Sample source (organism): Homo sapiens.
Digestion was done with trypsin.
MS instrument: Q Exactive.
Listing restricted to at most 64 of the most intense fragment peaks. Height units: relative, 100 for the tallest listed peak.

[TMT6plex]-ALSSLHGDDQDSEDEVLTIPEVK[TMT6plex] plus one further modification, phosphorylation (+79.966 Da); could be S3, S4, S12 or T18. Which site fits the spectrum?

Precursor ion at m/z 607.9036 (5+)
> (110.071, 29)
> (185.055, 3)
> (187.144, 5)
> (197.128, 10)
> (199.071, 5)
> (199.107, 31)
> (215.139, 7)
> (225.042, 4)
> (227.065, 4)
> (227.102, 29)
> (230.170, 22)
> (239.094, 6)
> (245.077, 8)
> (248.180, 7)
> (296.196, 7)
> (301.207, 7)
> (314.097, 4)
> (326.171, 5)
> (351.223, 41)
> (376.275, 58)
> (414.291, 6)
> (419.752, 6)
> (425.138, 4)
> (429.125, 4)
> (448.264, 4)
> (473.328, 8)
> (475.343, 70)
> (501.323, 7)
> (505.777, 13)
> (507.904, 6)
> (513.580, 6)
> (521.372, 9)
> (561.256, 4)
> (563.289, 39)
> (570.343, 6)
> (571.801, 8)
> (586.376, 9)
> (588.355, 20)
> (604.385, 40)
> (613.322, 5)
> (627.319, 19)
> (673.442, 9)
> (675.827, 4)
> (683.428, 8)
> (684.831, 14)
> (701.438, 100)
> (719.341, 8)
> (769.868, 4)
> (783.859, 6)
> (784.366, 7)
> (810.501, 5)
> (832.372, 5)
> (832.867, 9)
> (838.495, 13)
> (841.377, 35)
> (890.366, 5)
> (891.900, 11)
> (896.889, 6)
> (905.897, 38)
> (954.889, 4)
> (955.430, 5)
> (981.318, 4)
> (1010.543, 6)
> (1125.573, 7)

The position is S12, as in [TMT6plex]-ALSSLHGDDQDS[Phospho]EDEVLTIPEVK[TMT6plex]. The modification must be on S12, not on T18, to fit b14²⁺ at 890.366 and b15²⁺ at 954.889. The ion evidence from b9²⁺ at 563.289, b4 at 588.355 and b10²⁺ at 627.319 matches a modified S12 and not a modification on S4. The fragment evidence, b4 at 588.355, b10²⁺ at 627.319 and b11²⁺ at 684.831, agrees with S12 but not with S3.

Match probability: 0.99
Peak annotations: 376.275 y1 | 475.343 y2 | 604.385 y3 | 351.223 y4²⁺ | 301.207 b1 | 414.291 b2 | 501.323 b3 | 588.355 b4 | 701.438 b5 | 838.495 b6 | 419.752 b6²⁺ | 448.264 b7²⁺ | 1010.543 b8 | 505.777 b8²⁺ | 1125.573 b9 | 563.289 b9²⁺ | 627.319 b10²⁺ | 684.831 b11²⁺ | 890.366 b14²⁺ | 954.889 b15²⁺ | 586.376 y3-H2O | 570.343 b4-H2O | 683.428 b5-H2O | 675.827 b11-H2O²⁺ | 719.341 b12-H3PO4²⁺ | 783.859 b13-H3PO4²⁺ | 841.377 b14-H3PO4²⁺ | 905.897 b15-H3PO4²⁺ | 955.430 b16-H3PO4²⁺ | 473.328 a3 | 673.442 a5 | 810.501 a6 | 187.144 int LT-CO | 197.128 int LT-H2O | 199.107 int PE-CO | 215.139 int LT | 227.065 int ED-H2O | 227.102 int PE | 245.077 int ED | 326.171 int PEV | 425.138 int HGDD | 110.071 Imm-H | 230.170 tag ion | 784.366 b13-H3PO4²⁺ iso1